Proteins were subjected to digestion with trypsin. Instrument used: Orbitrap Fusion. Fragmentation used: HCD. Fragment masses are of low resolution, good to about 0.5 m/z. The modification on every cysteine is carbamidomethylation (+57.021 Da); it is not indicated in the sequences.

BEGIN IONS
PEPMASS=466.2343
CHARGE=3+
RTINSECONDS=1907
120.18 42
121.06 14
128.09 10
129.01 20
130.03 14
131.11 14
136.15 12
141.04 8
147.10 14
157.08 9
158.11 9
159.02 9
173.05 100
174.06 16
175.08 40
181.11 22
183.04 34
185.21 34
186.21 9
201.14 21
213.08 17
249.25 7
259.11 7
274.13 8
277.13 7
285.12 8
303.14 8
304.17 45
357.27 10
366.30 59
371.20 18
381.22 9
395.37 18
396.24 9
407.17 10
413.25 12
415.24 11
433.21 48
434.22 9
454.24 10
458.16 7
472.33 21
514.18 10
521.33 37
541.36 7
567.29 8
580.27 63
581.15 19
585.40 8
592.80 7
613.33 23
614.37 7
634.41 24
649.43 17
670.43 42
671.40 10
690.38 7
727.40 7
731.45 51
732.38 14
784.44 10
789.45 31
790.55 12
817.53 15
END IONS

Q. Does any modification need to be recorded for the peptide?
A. No, none.

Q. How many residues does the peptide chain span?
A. 11 residues long.

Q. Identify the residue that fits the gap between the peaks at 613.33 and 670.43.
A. The residue mass of glycine (G) is 57.02, which matches the gap of 57.10.

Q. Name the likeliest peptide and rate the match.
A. VLREDGFFEER
Chance of being right: 99%
Lower-ranked matches: n/a

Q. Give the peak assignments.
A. imm(F) (120.18), y1-H2O (157.08), y1-NH3 (158.11), y1 (175.08), a2 (185.21), b2 (213.08), y2 (304.17), y3-H2O (415.24), y3 (433.21), y3 M+1 (434.22), y4 (580.27), y4 M+1 (581.15), y9^2+ (592.80), b5 (613.33), b5 M+1 (614.37), y10^2+ (649.43), b6 (670.43), b6 M+1 (671.40), y5 (727.40), y6 (784.44), b7 (817.53)

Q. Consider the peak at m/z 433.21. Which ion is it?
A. The peak at m/z 433.21 is assigned to y3, which represents the last 3 residues (EER), charge 1+.

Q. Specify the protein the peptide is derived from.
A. Dopey family member 2 (DOPEY2, A0A0B8RTR8), residues 1403 to 1413.